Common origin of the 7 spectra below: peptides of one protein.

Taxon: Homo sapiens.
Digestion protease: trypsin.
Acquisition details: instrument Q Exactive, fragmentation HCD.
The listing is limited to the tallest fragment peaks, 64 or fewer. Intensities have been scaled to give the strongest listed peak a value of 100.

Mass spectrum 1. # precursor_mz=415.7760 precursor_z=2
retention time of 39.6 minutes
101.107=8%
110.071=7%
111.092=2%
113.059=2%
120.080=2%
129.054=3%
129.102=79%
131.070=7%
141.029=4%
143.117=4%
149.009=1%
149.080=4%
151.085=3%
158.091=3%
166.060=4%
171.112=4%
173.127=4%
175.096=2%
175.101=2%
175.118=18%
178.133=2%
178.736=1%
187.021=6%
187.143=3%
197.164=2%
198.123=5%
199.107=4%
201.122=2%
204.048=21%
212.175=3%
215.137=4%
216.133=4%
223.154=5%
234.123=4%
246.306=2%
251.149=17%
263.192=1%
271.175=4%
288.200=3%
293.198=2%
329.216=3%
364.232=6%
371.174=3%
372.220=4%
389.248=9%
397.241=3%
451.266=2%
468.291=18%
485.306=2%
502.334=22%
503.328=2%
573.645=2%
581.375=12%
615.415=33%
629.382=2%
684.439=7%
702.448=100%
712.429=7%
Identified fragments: {"175.118": "y1", "288.200": "y2", "389.248": "y3", "502.334": "y4", "615.415": "y5", "702.448": "y6", "216.133": "b2", "329.216": "b3", "158.091": "y1-NH3", "271.175": "y2-NH3", "372.220": "y3-NH3", "485.306": "y4-NH3", "684.439": "y6-H2O", "198.123": "b2-H2O", "199.107": "b2-NH3", "101.107": "a1", "173.127": "SL-CO internal", "187.143": "LT-CO internal", "201.122": "SL internal", "215.137": "LT internal"}
Candidates, best first:
1. KSLLTIR - 99%

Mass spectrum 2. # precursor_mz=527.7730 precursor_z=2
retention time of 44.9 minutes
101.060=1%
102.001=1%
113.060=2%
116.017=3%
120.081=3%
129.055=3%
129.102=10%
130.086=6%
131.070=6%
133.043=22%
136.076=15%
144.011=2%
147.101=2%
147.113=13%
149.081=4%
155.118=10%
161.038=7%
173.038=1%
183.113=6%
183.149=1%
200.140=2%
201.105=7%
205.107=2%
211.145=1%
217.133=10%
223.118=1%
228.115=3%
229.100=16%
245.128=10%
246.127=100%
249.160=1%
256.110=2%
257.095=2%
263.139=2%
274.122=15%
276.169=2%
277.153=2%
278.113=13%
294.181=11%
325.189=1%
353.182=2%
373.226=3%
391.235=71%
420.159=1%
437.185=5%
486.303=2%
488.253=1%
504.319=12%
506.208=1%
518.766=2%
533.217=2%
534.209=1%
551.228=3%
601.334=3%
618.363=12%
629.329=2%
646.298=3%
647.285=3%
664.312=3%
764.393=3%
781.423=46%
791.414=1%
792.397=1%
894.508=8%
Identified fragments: {"147.113": "y1", "294.181": "y2", "391.235": "y3", "504.319": "y4", "618.363": "y5", "781.423": "y6", "894.508": "y7", "274.122": "b2", "437.185": "b3", "551.228": "b4", "664.312": "b5", "129.102": "y1-H2O", "130.086": "y1-NH3", "276.169": "y2-H2O", "277.153": "y2-NH3", "373.226": "y3-H2O", "601.334": "y5-NH3", "764.393": "y6-NH3", "256.110": "b2-H2O", "533.217": "b4-H2O", "646.298": "b5-H2O", "647.285": "b5-NH3", "133.043": "a1", "246.127": "a2", "518.766": "parent-H2O^2+", "183.149": "LP-CO internal", "211.145": "LP internal", "217.133": "PF-CO internal", "245.128": "PF internal", "278.113": "YN internal", "325.189": "NLP internal", "488.253": "YNLP internal", "120.081": "F immonium", "136.076": "Y immonium"}
Candidates, best first:
1. C[Carbamidomethyl]LYNLPFK - 99%

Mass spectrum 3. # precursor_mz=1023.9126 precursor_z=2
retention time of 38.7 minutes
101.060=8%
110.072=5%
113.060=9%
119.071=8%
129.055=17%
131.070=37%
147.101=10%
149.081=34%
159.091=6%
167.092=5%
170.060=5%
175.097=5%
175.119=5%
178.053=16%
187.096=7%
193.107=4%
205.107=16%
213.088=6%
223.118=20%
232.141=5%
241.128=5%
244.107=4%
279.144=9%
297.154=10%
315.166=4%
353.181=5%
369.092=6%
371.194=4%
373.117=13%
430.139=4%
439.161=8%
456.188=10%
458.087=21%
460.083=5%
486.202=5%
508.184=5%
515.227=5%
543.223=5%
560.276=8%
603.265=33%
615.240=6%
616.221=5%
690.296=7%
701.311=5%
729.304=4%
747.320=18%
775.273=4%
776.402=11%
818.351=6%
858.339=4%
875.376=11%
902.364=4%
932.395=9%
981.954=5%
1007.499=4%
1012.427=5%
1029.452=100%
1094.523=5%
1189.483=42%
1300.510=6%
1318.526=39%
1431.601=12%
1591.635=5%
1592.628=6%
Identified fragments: {"175.119": "y1", "232.141": "y2", "603.265": "y5", "690.296": "y6", "747.320": "y7", "818.351": "y8", "875.376": "y9", "932.395": "y10", "1029.452": "y11", "515.227": "y11^2+", "1189.483": "y12", "1318.526": "y13", "1431.601": "y14", "1591.635": "y15", "902.364": "y17^2+", "244.107": "b2", "456.188": "b4", "616.221": "b5", "729.304": "b6", "858.339": "b7", "1300.510": "b12", "1012.427": "y11-NH3", "701.311": "a6", "213.088": "PD internal", "373.117": "PDC[Carbamidomethyl] internal", "430.139": "GPDC[Carbamidomethyl] internal", "486.202": "PDC[Carbamidomethyl]I internal", "615.240": "PDC[Carbamidomethyl]IE internal", "775.273": "PDC[Carbamidomethyl]IEC[Carbamidomethyl] internal", "159.091": "W immonium", "1592.628": "y15 isotope"}
Candidates, best first:
1. WGPDC[Carbamidomethyl]IEC[Carbamidomethyl]PGGAGSPC[Carbamidomethyl]NGR - 99%

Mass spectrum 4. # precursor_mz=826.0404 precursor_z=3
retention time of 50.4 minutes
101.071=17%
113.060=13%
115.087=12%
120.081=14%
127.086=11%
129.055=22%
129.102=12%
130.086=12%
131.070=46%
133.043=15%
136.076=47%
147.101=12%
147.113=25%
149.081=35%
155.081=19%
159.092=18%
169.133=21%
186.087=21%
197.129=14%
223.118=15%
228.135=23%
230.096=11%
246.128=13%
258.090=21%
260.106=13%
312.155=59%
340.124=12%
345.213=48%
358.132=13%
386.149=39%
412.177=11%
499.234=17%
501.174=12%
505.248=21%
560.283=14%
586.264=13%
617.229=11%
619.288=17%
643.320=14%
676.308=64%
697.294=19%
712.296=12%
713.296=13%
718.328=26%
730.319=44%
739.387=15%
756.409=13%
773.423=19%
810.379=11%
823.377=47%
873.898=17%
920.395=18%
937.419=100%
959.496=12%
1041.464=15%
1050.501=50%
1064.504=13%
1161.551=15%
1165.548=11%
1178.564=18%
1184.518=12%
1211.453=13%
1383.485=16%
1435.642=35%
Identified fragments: {"147.113": "y1", "345.213": "y3", "505.248": "y4", "619.288": "y5", "676.308": "y6", "823.377": "y7", "937.419": "y8", "1050.501": "y9", "1178.564": "y10", "1435.642": "y12", "718.328": "y12^2+", "873.898": "y15^2+", "358.132": "b4", "617.229": "b6", "730.319": "b7", "1041.464": "b10", "129.102": "y1-H2O", "130.086": "y1-NH3", "920.395": "y8-NH3", "1161.551": "y10-NH3", "340.124": "b4-H2O", "713.296": "b7-NH3", "169.133": "PV-CO internal", "186.087": "GQ internal", "197.129": "PV internal", "228.135": "QV internal", "230.096": "PC[Carbamidomethyl]-CO internal", "258.090": "PC[Carbamidomethyl] internal", "260.106": "VC[Carbamidomethyl] internal", "312.155": "PVD internal", "386.149": "PC[Carbamidomethyl]Q internal", "499.234": "PC[Carbamidomethyl]QI internal", "501.174": "DPC[Carbamidomethyl]Q internal", "697.294": "PVDPC[Carbamidomethyl]Q internal", "101.071": "Q immonium", "120.081": "F immonium", "133.043": "C(cam) immonium"}
Candidates, best first:
1. GDGQVC[Carbamidomethyl]LPVDPC[Carbamidomethyl]QINFGNC[Carbamidomethyl]PTK - 99%

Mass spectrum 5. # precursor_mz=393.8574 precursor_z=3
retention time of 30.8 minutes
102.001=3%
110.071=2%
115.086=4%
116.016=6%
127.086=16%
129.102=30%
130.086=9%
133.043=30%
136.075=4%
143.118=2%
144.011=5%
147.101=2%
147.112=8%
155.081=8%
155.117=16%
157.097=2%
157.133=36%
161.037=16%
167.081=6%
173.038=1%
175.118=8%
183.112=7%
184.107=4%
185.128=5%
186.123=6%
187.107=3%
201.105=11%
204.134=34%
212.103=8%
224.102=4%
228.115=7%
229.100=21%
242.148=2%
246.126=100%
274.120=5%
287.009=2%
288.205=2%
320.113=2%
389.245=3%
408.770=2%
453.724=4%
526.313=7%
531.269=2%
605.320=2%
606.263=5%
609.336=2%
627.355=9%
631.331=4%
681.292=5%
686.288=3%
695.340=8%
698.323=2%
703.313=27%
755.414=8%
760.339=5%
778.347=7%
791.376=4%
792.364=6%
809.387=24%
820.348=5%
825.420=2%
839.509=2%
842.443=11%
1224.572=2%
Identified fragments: {"147.112": "y1", "204.134": "y2", "695.340": "y6", "809.387": "y7", "453.724": "y8^2+", "274.120": "b2", "129.102": "y1-H2O", "130.086": "y1-NH3", "186.123": "y2-H2O", "187.107": "y2-NH3", "791.376": "y7-H2O", "792.364": "y7-NH3", "133.043": "a1", "246.126": "a2", "184.107": "PN-CO internal", "212.103": "PN internal", "531.269": "PNYR internal", "703.313": "PNYRGD internal", "136.075": "Y immonium"}
Candidates, best first:
1. C[Carbamidomethyl]LPNYRGDGK - 99%

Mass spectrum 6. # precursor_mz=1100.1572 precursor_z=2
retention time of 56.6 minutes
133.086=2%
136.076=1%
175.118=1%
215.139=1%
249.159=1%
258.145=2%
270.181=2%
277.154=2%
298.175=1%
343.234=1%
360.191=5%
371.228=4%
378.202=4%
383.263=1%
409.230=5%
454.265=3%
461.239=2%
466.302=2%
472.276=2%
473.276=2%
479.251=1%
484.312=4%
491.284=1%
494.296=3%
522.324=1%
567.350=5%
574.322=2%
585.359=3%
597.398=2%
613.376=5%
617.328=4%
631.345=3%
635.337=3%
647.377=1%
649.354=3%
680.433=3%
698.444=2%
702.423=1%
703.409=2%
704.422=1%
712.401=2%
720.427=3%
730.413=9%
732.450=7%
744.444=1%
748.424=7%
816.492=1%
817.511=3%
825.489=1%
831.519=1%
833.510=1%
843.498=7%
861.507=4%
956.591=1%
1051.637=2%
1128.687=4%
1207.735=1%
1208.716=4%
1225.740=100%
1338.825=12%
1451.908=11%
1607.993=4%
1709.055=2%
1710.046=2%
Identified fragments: {"175.118": "y1", "409.230": "y3", "732.450": "y6", "831.519": "y7", "1128.687": "y10", "1225.740": "y11", "613.376": "y11^2+", "1338.825": "y12", "1451.908": "y13", "1607.993": "y15", "1709.055": "y16", "277.154": "b2", "378.202": "b3", "491.284": "b4", "649.354": "b6", "748.424": "b7", "861.507": "b8", "1207.735": "y11-H2O", "1208.716": "y11-NH3", "360.191": "b3-H2O", "473.276": "b4-H2O", "574.322": "b5-H2O", "631.345": "b6-H2O", "730.413": "b7-H2O", "843.498": "b8-H2O", "249.159": "a2", "720.427": "a7", "833.510": "a8", "215.139": "TL internal", "258.145": "TGV internal", "270.181": "GVL internal", "298.175": "PSI internal", "371.228": "LTGV internal", "383.263": "GVLI internal", "479.251": "YTLT internal", "494.296": "PPSIV internal", "136.076": "Y immonium", "1710.046": "y16 isotope"}
Candidates, best first:
1. IYTLTGVLIPPSIVPILPHR - 90%

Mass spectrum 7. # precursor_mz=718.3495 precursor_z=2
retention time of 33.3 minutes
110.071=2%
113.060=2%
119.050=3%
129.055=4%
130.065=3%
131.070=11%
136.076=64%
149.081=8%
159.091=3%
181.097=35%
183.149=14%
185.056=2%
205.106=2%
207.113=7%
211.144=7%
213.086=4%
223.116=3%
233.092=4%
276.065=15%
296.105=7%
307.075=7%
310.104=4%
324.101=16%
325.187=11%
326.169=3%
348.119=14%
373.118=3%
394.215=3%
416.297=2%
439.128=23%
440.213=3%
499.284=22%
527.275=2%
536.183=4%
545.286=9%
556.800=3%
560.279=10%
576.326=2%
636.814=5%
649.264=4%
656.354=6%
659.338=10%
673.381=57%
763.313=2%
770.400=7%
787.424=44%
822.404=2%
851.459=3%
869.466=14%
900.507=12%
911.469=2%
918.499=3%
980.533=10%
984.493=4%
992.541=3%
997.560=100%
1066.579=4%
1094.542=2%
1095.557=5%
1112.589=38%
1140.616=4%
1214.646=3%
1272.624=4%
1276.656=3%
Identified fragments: {"416.297": "y3", "576.326": "y4", "673.381": "y5", "787.424": "y6", "394.215": "y6^2+", "900.507": "y7", "997.560": "y8", "499.284": "y8^2+", "1112.589": "y9", "556.800": "y9^2+", "1272.624": "y10", "636.814": "y10^2+", "324.101": "b2", "439.128": "b3", "536.183": "b4", "649.264": "b5", "763.313": "b6", "656.354": "y5-NH3", "770.400": "y6-NH3", "980.533": "y8-NH3", "1095.557": "y9-NH3", "296.105": "a2", "183.149": "PI-CO internal", "211.144": "PI internal", "213.086": "DP internal", "276.065": "C[Carbamidomethyl]D internal", "325.187": "PIN internal", "326.169": "DPI internal", "373.118": "C[Carbamidomethyl]DP internal", "440.213": "DPIN internal", "527.275": "PC[Carbamidomethyl]LR internal", "136.076": "Y immonium"}
Candidates, best first:
1. YC[Carbamidomethyl]DPINPC[Carbamidomethyl]LRK - 90%

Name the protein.
Stabilin-2 (STAB2, Q8WWQ8).